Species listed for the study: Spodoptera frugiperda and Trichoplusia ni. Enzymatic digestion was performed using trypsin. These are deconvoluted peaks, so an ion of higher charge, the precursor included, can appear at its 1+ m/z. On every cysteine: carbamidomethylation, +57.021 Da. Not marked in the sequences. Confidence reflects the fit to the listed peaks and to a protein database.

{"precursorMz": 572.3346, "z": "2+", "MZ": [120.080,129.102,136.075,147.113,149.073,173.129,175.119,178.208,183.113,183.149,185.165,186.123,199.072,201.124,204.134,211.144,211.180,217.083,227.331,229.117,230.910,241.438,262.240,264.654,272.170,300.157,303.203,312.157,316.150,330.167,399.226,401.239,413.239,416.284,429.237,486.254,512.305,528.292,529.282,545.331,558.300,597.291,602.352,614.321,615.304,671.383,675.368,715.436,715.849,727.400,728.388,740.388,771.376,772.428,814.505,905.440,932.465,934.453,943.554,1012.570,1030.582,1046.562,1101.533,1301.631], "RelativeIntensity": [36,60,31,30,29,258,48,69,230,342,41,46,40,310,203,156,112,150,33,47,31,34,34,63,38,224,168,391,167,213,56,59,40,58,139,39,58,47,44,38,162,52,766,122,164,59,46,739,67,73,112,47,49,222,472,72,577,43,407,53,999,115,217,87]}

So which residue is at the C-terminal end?
K (lysine).

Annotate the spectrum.
- 147.113: y1
- 204.134: y2
- 303.203: y3
- 416.284: y4
- 545.331: y5
- 602.352: y6
- 715.436: y7
- 814.505: y8
- 943.554: y9
- 1030.582: y10
- 201.124: b2
- 330.167: b3
- 429.237: b4
- 728.388: b7
- 129.102: y1-H2O
- 186.123: y2-H2O
- 264.654: y5-NH3²⁺
- 1012.570: y10-H2O
- 183.113: b2-H2O
- 312.157: b3-H2O
- 173.129: a2
- 401.239: a4
- 199.072: int(SE-H2O)
- 217.083: int(SE)
- 229.117: int(EV)
- 300.157: int(LGE)
- 316.150: int(SEV)
- 399.226: int(EVLG)
- 413.239: int(LGEI)

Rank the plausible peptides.
ISEVLGEIVGK
Probability correct: 99%

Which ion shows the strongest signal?
The signal at m/z 1030.582 is annotated y10: the last 10 residues (SEVLGEIVGK), charge 1+.

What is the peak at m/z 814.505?
At m/z 814.505: y8, corresponding to the last 8 residues (VLGEIVGK), charge 1+.

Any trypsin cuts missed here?
No site was missed.